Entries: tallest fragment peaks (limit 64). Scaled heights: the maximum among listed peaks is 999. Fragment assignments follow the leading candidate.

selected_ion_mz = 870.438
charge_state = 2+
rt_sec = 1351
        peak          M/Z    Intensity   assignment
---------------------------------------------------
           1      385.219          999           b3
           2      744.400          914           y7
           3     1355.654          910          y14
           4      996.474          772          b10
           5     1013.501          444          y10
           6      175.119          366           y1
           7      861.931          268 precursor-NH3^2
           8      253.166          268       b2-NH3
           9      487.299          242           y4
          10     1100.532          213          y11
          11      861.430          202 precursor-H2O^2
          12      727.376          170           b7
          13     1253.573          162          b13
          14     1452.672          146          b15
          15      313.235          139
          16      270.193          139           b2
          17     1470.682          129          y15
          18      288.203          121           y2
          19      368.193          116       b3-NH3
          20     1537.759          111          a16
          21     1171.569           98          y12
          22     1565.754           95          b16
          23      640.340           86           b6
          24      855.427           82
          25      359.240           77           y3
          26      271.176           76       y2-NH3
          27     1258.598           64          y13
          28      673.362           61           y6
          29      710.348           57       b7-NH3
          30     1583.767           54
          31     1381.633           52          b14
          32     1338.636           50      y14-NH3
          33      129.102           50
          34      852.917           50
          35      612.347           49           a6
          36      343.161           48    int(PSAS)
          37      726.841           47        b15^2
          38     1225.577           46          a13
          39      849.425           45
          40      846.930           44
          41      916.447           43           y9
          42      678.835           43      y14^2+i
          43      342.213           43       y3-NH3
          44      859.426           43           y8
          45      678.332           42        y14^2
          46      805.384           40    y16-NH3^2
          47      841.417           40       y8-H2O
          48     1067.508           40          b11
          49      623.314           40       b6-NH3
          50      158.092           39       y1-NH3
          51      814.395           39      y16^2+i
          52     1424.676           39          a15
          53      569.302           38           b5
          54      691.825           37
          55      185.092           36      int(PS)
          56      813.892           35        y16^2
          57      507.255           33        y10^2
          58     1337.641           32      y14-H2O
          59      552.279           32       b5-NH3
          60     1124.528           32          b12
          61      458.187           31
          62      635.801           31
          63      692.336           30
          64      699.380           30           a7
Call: LRDPSASPGDAGEQAIR
Est. probability: 0.99
PTMs: none
Calculated monoisotopic mass: 1738.8598 Da
Bonds covered: 16 of 16
Species: Homo sapiens

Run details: Material from Homo sapiens was analysed. Conditions of this sample: clinical group: histologically normal; time: adult; material: natural killer cells; extract: basic reversed-phase peptide fractionation; method: basic reversed-phase fractionation, LTQ Orbitrap Elite; fraction: 13. Fragmentation used: HCD.